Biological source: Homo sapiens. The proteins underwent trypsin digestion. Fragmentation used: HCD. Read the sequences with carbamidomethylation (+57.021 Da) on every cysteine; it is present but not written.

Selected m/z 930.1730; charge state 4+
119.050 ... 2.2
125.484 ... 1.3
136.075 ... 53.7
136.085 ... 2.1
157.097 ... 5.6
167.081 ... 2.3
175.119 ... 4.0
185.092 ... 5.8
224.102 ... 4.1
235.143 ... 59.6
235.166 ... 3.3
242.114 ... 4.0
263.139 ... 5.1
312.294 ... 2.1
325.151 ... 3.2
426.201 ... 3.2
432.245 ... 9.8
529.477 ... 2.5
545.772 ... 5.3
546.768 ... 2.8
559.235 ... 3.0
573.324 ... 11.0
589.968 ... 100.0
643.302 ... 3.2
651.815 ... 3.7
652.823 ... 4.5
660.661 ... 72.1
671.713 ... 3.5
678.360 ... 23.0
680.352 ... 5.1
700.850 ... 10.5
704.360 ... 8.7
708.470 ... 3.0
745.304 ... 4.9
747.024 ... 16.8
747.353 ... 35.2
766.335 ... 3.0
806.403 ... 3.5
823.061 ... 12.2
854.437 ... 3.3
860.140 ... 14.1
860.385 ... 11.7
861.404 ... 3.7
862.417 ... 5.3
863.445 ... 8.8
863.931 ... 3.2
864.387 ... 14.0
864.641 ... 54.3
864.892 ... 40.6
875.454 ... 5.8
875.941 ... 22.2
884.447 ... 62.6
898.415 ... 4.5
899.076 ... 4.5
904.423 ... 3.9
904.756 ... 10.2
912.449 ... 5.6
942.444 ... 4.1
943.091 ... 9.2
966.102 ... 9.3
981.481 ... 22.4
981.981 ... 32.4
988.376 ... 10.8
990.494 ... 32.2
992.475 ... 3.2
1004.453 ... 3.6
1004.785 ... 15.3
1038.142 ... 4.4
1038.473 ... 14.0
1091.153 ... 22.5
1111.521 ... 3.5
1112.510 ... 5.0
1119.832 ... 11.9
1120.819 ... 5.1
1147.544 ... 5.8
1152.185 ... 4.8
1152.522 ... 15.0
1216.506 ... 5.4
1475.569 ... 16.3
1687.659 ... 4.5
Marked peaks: 175.119 (y1), 678.360 (y6), 1147.544 (y10), 700.850 (y12 2+), 884.447 (y16 2+), 589.968 (y16 3+), 990.494 (y18 2+), 660.661 (y18 3+), 747.024 (y21 3+), 823.061 (y23 3+), 861.404 (y24 3+), 966.102 (y27 3+), 1004.453 (y28 3+), 1038.142 (y29 3+), 1119.832 (y32 3+), 1152.185 (y33 3+), 864.387 (y33 4+), 263.139 (b2), 224.102 (y4-NH3 2+), 904.423 (y8-NH3), 875.454 (y16-H2O 2+), 875.941 (y16-NH3 2+), 981.481 (y18-H2O 2+), 981.981 (y18-NH3 2+), 1111.521 (y21-NH3 2+), 235.143 (a2), 157.097 (int(PS-CO)), 167.081 (int(PS-H2O)), 185.092 (int(PS)), 242.114 (int(PSG)), 559.235 (int(PSGTTD)), 136.075 (immonium Y), 747.353 (y21 3+ M+1), 864.641 (y33 4+ M+1), 864.892 (y33 4+ M+2), 1004.785 (y28 3+ M+1), 1038.473 (y29 3+ M+1), 1152.522 (y33 3+ M+1)
Sequences that fit:
- YVPSGTTDADQDLDGSDPDGPGRPRPEQDTLTGMR at M+1, 90%
Modified residues: none
Elemental formula: C152H238N46O61S
Theoretical neutral mass: 3715.6656 Da
Intensity explained: 76%
Protein match: Mesoderm induction early response protein 2 (MIER2, Q8N344)
Position in protein: 364-398
Observed mass: 3716.663 Da (M+1 peak)
Order not shown by the fragments: Y1-V2, S4-T6, A9-Q11, L13-D14, G15-D17, P18-D19, G20-R23, P24-R25, P26-D29, T30-M34